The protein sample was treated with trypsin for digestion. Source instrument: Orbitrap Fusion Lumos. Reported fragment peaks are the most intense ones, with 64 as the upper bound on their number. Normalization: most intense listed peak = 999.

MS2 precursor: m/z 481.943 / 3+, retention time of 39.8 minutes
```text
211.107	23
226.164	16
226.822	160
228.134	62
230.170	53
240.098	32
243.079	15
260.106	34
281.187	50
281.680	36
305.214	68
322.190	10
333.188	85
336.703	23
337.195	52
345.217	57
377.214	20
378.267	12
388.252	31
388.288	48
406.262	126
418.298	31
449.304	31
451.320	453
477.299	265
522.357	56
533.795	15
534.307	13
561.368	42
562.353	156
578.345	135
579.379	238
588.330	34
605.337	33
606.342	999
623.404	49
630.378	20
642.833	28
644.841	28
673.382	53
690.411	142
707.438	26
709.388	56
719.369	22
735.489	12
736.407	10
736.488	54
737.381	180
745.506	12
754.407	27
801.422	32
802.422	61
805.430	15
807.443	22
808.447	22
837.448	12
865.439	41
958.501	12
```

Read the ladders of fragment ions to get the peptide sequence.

Since the precursor at m/z 481.943 has charge 3+, its neutral mass is 1442.807 Da.

The y series is read from the C-terminus and starts from water plus a proton (19.018):
y1 451.320: +432.302 = K(+304.21)
y2 579.379: +128.059 = Q
y3 707.438: +128.059 = Q
Remaining mass between the last y ion and MH+: 736.38 = a stretch of undetermined residues

With a proton (1.007) as the starting point, the b ladder from the N-terminus reads:
b1 406.262: +405.255 = T with the terminal +304.21
b2 477.299: +71.037 = A
b3 606.342: +129.043 = E
b4 737.381: +131.039 = M
b5 865.439: +128.058 = Q
Beyond the last b ion, up to the whole peptide (MH+, less water): 560.36 = a gap, perhaps K(+304.21) + Q

So the match is (tmtpro)-TAEMQQK(tmtpro), and its mass works out to 1442.805 Da.

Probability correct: 0.98
Explained peaks:
b3 606.342
y1 451.320
b2 477.299
y2 579.379
b4 737.381
y2-NH3 562.353
y3-NH3 690.411
a3 578.345
b1 406.262
intact tag 305.214
a4 709.388
y2-H2O 561.368
b5 865.439
y2-NH3(2+) 281.680
internal MQ 260.106
b3-H2O 588.330
a2 449.304
y3 707.438
b4-H2O 719.369
y1(2+) 226.164
a5 837.448
a1 378.267